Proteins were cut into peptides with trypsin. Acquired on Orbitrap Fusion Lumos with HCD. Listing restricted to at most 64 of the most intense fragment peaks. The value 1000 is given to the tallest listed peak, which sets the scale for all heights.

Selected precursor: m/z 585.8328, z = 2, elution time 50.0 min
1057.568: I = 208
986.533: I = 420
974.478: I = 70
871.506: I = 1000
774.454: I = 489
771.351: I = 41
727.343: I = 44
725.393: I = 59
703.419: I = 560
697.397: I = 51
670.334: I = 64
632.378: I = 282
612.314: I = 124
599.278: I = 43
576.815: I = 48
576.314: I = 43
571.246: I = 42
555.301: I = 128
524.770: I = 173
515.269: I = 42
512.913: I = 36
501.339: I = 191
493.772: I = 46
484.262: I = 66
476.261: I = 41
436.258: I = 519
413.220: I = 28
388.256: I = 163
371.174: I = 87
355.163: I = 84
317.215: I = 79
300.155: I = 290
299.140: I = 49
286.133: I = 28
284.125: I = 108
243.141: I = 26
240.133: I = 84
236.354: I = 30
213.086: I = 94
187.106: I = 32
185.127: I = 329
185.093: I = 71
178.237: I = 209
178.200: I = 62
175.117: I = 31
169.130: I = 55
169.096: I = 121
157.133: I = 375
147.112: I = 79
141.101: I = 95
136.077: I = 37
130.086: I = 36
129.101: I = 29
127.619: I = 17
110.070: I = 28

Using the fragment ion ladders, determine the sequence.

For the precursor at m/z 585.8328 in charge state 2+, the neutral mass is 1169.651 Da.

Here is the y series, read from the C-terminus and starting from water plus a proton (19.018):
y1 147.112: +128.094 = K
y3 317.215: +170.103 = a gap, perhaps A + V, or G + L/I
y4 388.256: +71.041 = A
y5 501.339: +113.083 = L/I
y6 632.378: +131.039 = M
y7 703.419: +71.041 = A
y8 774.454: +71.035 = A
y9 871.506: +97.052 = P
y10 986.533: +115.027 = D
y11 1057.568: +71.035 = A
Last y ion to whole peptide (MH+): 113.09 = L/I

b ladder as read from the N-terminus, with a proton (1.007) as the base:
b2 185.127: +184.120 = a gap, perhaps A + L/I
b3 300.155: +115.028 = D
b ion 670.334: +370.179 = a gap that this step does not resolve

From these steps alone: LADPAAMLA(170.103 Da)K. L stands for leucine or isoleucine, which have the same mass.

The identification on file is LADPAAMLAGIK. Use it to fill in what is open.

Gap 170.103 -> GI (170.106)
The peptide's calculated mass is 1169.648 Da.

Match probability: 99%
Interpreted peaks: y9 871.506, y7 703.419, y9++ 436.258, y8 774.454, y10 986.533, a2 157.133, b2 185.127, b3 300.155, y6 632.378, y11 1057.568, y5 501.339, y4 388.256, int. PA 169.096, int. ADP 284.125, int. PA-CO 141.101, int. DP 213.086, int. PAAM 371.174, int. PAA 240.133, int. ADPA 355.163, y1 147.112, y3 317.215, int. DP-CO 185.093, int. PAAML 484.262, b7 670.334, y10++ 493.772, y1-NH3 130.086, y1-H2O 129.101